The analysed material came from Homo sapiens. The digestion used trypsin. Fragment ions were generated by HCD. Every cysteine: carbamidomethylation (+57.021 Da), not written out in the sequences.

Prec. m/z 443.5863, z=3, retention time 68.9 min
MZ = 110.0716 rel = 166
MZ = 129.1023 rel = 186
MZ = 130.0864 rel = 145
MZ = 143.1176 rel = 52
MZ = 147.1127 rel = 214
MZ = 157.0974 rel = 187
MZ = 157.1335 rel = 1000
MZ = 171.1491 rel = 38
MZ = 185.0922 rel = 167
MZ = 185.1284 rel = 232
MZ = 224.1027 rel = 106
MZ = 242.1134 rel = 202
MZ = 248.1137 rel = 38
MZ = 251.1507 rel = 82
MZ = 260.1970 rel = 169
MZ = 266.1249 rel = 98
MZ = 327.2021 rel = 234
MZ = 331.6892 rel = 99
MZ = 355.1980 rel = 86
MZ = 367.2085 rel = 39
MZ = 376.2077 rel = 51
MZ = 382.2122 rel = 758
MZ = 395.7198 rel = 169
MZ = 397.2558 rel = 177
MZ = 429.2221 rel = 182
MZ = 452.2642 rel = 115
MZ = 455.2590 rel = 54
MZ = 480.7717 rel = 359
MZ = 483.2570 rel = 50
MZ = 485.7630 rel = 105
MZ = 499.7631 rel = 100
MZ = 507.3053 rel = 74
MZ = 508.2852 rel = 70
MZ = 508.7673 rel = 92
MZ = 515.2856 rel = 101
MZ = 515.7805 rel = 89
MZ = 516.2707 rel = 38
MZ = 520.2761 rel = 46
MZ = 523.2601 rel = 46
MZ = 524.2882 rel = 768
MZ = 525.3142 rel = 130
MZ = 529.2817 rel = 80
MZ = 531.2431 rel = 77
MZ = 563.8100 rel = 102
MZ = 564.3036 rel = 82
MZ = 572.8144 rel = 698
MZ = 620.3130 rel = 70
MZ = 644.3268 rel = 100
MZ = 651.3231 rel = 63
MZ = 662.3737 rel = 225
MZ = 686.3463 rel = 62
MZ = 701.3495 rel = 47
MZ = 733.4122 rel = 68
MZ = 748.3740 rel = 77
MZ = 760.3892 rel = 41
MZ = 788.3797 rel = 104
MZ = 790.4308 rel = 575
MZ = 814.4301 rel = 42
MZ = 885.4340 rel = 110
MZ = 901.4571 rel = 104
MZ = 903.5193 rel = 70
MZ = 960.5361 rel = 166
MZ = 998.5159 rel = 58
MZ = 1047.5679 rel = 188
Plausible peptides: {"ALPSGIGAHQHLK": "99%"}
PTMs: none; Monoisotopic mass: 1327.7361 Da; Mass error: +0.8 ppm; Cleavages seen: 11 of 12; From protein: Leucine-rich repeat-containing protein 27 (LRRC27, Q9C0I9); Precursor neutral mass: 1327.737 Da
Interpreted peaks: 110.0716 imm. H, 129.1023 y1-H2O+, 130.0864 y1-NH3+, 147.1127 y1+, 157.0974 int. PS-CO, 157.1335 a2+, 185.0922 int. PS, 185.1284 b2+, 224.1027 int. PSG-H2O, 242.1134 int. PSG, 251.1507 int. HL, 260.1970 y2+, 266.1249 int. HQ, 331.6892 y5++, 355.1980 int. LPSG, 367.2085 y6++, 382.2122 y11+++, 395.7198 y7++, 397.2558 y3+, 452.2642 y8++, 480.7717 y9++, 483.2570 int. PSGIGA, 507.3053 y4-H2O+, 508.2852 y4-NH3+, 515.2856 y10-H2O++, 515.7805 y10-NH3++, 516.2707 int. HQHL, 524.2882 y10++, 525.3142 y4+, 563.8100 y11-H2O++, 564.3036 y11-NH3++, 572.8144 y11++, 662.3737 y5+, 733.4122 y6+, 790.4308 y7+, 903.5193 y8+, 960.5361 y9+, 1047.5679 y10+